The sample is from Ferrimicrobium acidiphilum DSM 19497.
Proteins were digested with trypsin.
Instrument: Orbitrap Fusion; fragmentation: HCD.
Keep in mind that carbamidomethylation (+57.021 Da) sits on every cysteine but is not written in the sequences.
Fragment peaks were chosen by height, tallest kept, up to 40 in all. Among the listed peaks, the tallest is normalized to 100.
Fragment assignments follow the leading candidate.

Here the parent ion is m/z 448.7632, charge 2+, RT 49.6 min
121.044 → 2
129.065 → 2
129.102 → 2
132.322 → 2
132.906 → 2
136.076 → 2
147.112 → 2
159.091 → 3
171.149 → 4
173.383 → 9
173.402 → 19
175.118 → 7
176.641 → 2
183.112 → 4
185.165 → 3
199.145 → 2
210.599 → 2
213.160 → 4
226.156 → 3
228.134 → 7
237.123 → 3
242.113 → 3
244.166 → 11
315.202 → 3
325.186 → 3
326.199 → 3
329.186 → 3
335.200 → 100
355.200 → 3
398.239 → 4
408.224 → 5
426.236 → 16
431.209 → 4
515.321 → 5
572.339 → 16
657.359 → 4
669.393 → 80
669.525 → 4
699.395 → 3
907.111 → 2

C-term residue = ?
It is lysine (K).

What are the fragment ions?
  335.200 y7^2+
  669.393 y7
  572.339 y6
  426.236 int. PGSLA
  244.166 y2
  228.134 b3
  515.321 y5
  315.202 y3
  326.199 y7-18^2+
  355.200 int. PGSL
  226.156 y2-18
  325.186 b4
  242.113 int. PGS
  147.112 y1
  129.065 b2
  129.102 y1-18

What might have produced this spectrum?
AGVPGSLAPK
Confidence: 99%

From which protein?
Multidrug resistance protein Stp (stp1, A0A0D8FU50), residues 437 to 446.

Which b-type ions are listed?
b2, b3 and b4.